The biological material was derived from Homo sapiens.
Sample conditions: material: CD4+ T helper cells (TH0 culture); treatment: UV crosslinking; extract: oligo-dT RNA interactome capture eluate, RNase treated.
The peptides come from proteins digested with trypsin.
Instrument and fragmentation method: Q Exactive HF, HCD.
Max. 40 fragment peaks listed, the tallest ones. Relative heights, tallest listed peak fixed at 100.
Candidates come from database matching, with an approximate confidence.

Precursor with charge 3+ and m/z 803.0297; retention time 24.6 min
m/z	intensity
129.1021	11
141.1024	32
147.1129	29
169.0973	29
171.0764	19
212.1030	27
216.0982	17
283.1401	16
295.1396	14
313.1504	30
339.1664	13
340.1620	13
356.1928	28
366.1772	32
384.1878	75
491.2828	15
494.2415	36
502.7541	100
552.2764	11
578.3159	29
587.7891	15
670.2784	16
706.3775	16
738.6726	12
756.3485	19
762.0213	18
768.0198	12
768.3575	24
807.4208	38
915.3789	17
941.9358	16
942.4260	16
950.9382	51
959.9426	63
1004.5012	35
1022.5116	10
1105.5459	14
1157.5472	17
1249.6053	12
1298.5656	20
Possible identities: not identified